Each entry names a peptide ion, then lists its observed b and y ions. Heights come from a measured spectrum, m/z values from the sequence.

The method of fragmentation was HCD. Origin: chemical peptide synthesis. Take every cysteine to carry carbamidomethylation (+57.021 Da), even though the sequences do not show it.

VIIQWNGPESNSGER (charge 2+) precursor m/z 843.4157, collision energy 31
175.1190 14 y_1
213.1598 87 b_2
304.1616 2 y_2
326.2438 16 b_3
361.1830 8 y_3
438.1963 3 y_8^2
448.2150 11 y_4
454.3024 11 b_4
466.7070 2 y_9^2
562.2579 10 y_5
616.7682 2 y_11^2
640.3817 6 b_5
649.2900 27 y_6
680.7974 2 y_12^2
754.4246 2 b_6
778.3326 3 y_7
811.4461 2 b_7
875.3854 40 y_8
932.4068 91 y_9
1046.4497 100 y_10
1232.5291 89 y_11
1360.5876 27 y_12
1473.6718 15 y_13

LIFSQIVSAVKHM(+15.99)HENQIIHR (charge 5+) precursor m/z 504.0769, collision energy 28
175.1190 13 y_1
213.1346 2 y_3^2
227.1754 32 b_2
312.1779 6 y_2
374.2438 4 b_3
425.2619 15 y_3
461.2758 4 b_4
519.9404 6 y_12^3
523.7781 4 y_8^2
538.3460 6 y_4
543.6194 7 y_13^3
572.6301 100 y_14^3
589.3344 20 b_5
597.2958 5 y_9^2
605.6530 51 y_15^3
643.3476 30 y_16^3
665.8253 11 y_10^2
686.0338 15 y_17^3
702.4185 11 b_6
715.0445 35 y_18^3
729.8728 9 y_11^2
764.0673 4 y_19^3
779.4070 6 y_12^2
780.4475 6 y_6
814.9255 5 y_13^2
858.4415 12 y_14^2
907.9758 11 y_15^2
964.5178 6 y_16^2

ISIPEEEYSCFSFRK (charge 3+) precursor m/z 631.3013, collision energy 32
147.1128 3 y_1
201.1234 21 b_2
303.2139 2 y_2
314.2074 1 b_3
422.7104 1 y_6^2
450.2823 3 y_3
466.2263 1 y_7^2
537.3143 9 y_4
547.7581 2 y_8^2
612.2793 2 y_9^2
676.8006 11 y_10^2
684.3828 8 y_5
741.3219 10 y_11^2
789.8483 100 y_12^2
844.4134 8 y_6
846.3903 6 y_13^2
889.9064 3 y_14^2
931.4454 17 y_7
1094.5088 13 y_8
1223.5514 7 y_9
1352.5940 11 y_10
1355.5824 1 b_11
1481.6366 4 y_11
1578.6893 3 y_12

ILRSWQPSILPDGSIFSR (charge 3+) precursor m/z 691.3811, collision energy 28
175.1190 5 y_1
227.1754 30 b_2
392.7269 7 b_6^2
409.2194 2 y_3
439.7220 36 y_8^2
441.2532 2 b_7^2
484.7693 10 b_8^2
496.2640 12 y_9^2
522.3035 1 y_4
541.3113 11 b_9^2
597.8533 4 b_10^2
609.3355 1 y_5
644.8484 5 y_12^2
656.3879 1 b_5
666.3569 16 y_6
781.3839 8 y_7
784.4464 22 b_6
878.4366 100 y_8
923.4839 3 y_16^2
968.5312 9 b_8
991.5208 15 y_9
1081.6152 24 b_9
1104.6047 4 y_10
1194.6993 14 b_10
1288.6896 2 y_12

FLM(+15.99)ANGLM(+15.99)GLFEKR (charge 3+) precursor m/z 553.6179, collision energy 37
175.1190 51 y_1
261.1598 25 b_2
290.1661 4 y_4^2
303.2139 52 y_2
375.2189 4 y_6^2
408.1952 9 b_3
432.2565 28 y_3
448.7366 13 y_7^2
505.2786 4 y_8^2
533.7893 15 y_9^2
579.3250 84 y_4
590.8108 10 y_10^2
626.3293 12 y_11^2
650.2966 8 b_6
692.4090 16 y_5
749.4304 100 y_6
763.3807 4 b_7
896.4658 33 y_7
1009.5499 3 y_8
1066.5714 14 y_9
1180.6143 3 y_10

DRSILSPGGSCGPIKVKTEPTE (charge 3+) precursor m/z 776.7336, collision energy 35
148.0604 50 y_1
249.1081 53 y_2
272.1353 8 b_2
346.1609 97 y_3
472.2514 16 b_4
585.3355 50 b_5
594.2773 7 b_12^2
599.8375 8 y_11^2
672.3675 100 b_6
704.3461 19 y_6
803.4146 15 y_7
812.9274 21 b_16^2
826.4418 14 b_8
883.4632 23 b_9
931.5095 15 y_8
970.4952 23 b_10
992.0200 21 b_19^2
1130.5259 10 b_11
1187.5474 33 b_12
1397.6842 8 b_14

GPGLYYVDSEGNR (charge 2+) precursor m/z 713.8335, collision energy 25
155.0815 7 b_2
175.1190 2 y_1
212.1030 19 b_3
289.1619 2 y_2
325.1870 26 b_4
346.1833 6 y_3
475.2259 3 y_4
488.2504 25 b_5
551.7437 2 y_9^2
562.2579 16 y_5
608.2856 1 y_10^2
651.3137 13 b_6
677.2849 29 y_6
685.3228 9 y_12^2
750.3821 9 b_7
776.3533 38 y_7
865.4091 3 b_8
939.4166 80 y_8
1081.4836 1 b_10
1102.4800 100 y_9
1215.5641 6 y_10
1272.5854 14 y_11

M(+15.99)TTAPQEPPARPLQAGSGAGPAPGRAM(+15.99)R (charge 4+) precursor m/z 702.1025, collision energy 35
175.1190 7 y_1
249.0903 47 b_2
350.1380 10 b_3
352.1870 2 y_6^2
421.1751 7 b_4
436.2320 1 y_8^2
464.7427 2 y_9^2
500.2613 1 y_10^2
528.7720 1 y_11^2
572.2880 1 y_12^2
589.3128 1 y_18^3
600.7988 1 y_13^2
636.3173 2 y_14^2
645.3428 6 y_20^3
677.6937 84 y_21^3
720.7079 12 y_22^3
763.3940 12 y_23^3
774.4039 94 y_7
795.7450 100 y_24^3
805.4150 5 y_17^2
819.4240 21 y_25^3
853.1066 15 y_26^3
886.7891 2 y_27^3
1016.0369 3 y_21^2

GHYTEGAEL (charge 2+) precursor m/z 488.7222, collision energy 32
132.1019 100 y_1
195.0876 46 b_2
261.1445 6 y_2
358.1510 41 b_3
459.1987 15 b_4
588.2413 15 b_5
645.2627 43 b_6
716.2998 69 b_7
845.3424 30 b_8

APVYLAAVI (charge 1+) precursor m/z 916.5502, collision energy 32
169.0972 13 b_2
231.1703 3 y_2
268.1656 35 b_3
431.2289 45 b_4
544.3130 74 b_5
615.3501 100 b_6
686.3872 53 b_7
785.4556 13 b_8